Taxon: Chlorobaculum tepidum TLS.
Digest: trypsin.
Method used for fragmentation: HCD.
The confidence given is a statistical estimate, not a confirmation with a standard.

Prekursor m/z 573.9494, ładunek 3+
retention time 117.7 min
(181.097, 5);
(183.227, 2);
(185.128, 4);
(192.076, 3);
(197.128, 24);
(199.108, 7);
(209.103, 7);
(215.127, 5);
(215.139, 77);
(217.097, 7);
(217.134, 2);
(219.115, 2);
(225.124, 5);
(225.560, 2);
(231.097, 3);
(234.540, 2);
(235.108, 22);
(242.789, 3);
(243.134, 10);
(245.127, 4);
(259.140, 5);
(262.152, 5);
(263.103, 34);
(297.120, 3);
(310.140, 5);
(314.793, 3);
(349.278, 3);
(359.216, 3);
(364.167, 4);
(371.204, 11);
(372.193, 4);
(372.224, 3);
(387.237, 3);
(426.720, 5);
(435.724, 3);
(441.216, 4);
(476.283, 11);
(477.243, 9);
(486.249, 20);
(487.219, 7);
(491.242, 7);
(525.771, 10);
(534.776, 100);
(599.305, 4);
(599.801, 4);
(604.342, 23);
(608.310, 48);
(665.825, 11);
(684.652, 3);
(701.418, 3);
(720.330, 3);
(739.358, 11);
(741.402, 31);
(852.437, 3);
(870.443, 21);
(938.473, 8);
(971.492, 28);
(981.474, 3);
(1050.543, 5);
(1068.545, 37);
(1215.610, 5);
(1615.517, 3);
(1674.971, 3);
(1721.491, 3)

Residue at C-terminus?
Arginine [R].

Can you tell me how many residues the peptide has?
It has 14 residues.

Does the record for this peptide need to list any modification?
No modification to report.

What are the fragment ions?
[(262.152, "y2"), (476.283, "y4"), (604.342, "y5"), (741.402, "y6"), (371.204, "y6^2"), (870.443, "y7"), (435.724, "y7^2"), (971.492, "y8"), (486.249, "y8^2"), (1068.545, "y9"), (534.776, "y9^2"), (1215.610, "y10"), (608.310, "y10^2"), (665.825, "y11^2"), (739.358, "y12^2"), (243.134, "b2"), (245.127, "y2-NH3"), (852.437, "y7-H2O"), (426.720, "y7-H2O^2"), (477.243, "y8-H2O^2"), (1050.543, "y9-H2O"), (525.771, "y9-H2O^2"), (599.305, "y10-H2O^2"), (599.801, "y10-NH3^2"), (225.124, "b2-H2O"), (372.193, "b3-H2O"), (487.219, "b4-H2O"), (215.139, "a2"), (181.097, "int PT-H2O"), (199.108, "int PT"), (231.097, "int TE"), (235.108, "int FD-CO"), (263.103, "int FD")]

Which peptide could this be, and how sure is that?
EIFDFPTEHQTLSR
Confidence: confident, 99%

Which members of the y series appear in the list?
y2, y4, y5, y6, y7, y8, y9, y10, y11 and y12.

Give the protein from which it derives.
Adenylosuccinate synthetase (purA, Q8KAK6), residues 364 to 377.

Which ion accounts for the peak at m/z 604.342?
m/z 604.342, ion y5, the last 5 residues (QTLSR), charge 1+.

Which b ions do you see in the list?
b2.